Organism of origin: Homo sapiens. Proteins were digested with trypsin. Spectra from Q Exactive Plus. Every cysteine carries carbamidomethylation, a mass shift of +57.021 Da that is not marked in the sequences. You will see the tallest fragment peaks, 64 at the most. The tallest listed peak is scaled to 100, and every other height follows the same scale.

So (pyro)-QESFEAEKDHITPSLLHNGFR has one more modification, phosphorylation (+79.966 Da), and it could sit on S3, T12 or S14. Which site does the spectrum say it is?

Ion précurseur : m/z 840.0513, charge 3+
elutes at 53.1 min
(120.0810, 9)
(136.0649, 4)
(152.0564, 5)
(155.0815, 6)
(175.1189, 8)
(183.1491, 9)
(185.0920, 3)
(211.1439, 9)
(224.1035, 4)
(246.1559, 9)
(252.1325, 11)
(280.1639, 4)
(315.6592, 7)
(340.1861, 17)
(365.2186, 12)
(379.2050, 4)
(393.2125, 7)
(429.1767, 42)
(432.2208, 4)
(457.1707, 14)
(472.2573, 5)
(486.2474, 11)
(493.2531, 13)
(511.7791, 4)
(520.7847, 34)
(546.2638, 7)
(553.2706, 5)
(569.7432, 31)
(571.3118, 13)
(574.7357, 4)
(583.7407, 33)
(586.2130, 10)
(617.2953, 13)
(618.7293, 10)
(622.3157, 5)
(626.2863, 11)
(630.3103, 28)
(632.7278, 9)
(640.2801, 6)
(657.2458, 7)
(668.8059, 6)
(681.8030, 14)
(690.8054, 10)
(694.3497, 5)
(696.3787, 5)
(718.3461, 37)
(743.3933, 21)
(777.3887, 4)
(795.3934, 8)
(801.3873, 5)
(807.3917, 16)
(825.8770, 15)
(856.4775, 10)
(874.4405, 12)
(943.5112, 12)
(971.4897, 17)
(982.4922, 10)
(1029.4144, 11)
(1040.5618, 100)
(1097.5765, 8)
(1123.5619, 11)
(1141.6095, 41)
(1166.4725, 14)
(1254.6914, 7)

Site = S3; peptide = (pyro)-QES(ph)FEAEKDHITPSLLHNGFR. y10++ at 571.3118, y17++ at 982.4922 and y10 at 1141.6095 can be explained by S3 but not by T12. The observation of y9++ at 520.7847, y9 at 1040.5618 and y10 at 1141.6095 is consistent with S3 and inconsistent with S14.

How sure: secure
Assignments: 120.0810 immonium F, 175.1189 y1, 185.0920 internal-PS, 315.6592 y5++, 379.2050 y3, 457.1707 b4-H3PO4, 472.2573 y8++, 493.2531 y4, 511.7791 y9-H2O++, 520.7847 y9++, 571.3118 y10++, 583.7407 b10-H3PO4++, 586.2130 b5-H3PO4, 630.3103 y5, 632.7278 b10++, 640.2801 b11-H3PO4++, 657.2458 b6-H3PO4, 690.8054 b12-H3PO4++, 696.3787 y12++, 743.3933 y6, 807.3917 precursor-H3PO4+++, 856.4775 y7, 943.5112 y8, 982.4922 y17++, 1029.4144 b9-H3PO4, 1040.5618 y9, 1141.6095 y10, 1166.4725 b10-H3PO4, 1254.6914 y11